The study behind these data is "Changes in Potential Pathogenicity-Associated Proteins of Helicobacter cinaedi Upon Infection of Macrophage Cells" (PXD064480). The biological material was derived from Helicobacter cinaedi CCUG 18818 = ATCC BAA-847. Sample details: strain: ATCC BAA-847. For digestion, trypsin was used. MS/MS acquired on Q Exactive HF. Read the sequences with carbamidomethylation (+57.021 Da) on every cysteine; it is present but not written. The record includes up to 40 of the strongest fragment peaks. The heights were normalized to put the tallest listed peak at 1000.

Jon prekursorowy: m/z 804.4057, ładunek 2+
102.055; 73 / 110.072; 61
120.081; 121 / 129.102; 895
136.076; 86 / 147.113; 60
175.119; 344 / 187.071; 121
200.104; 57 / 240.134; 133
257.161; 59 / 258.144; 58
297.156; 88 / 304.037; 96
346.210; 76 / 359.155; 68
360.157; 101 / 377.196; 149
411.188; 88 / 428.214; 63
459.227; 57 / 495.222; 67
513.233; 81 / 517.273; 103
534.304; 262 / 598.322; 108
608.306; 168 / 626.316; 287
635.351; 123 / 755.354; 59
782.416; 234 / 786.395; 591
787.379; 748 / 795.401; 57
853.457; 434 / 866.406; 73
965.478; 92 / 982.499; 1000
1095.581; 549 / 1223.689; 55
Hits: {"[Gln->pyro-Glu]-QSGEKIEAFTPYVR": "99%"}
Mods: cyclisation to pyroglutamate on the N-terminus
Calculated monoisotopic mass: 1606.7991 Da
Mass error: -1.4 ppm
Cleavages seen: 8 of 13
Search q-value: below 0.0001
Protein: Cobalt-zinc-cadmium resistance protein (czcB, A0AAI8QG27)
Protein's organism: Helicobacter cinaedi
Precursor neutral mass: 1606.797 Da
Peak annotations:
imm E	102.06
imm F	120.08
imm Y	136.08
y1+	175.12
internal GE	187.07
internal EK-H2O	240.13
y2-NH3+	257.16
internal EK	258.14
b5-H2O+	495.22
b5+	513.23
y4-NH3+	517.27
y4+	534.30
a6+	598.32
b6-H2O+	608.31
b6+	626.32
y5+	635.35
b7+	755.35
y6+	782.42
prec-H2O++	795.40
y7+	853.46
y8-NH3+	965.48
y8+	982.50
y9+	1095.58
y10+	1223.69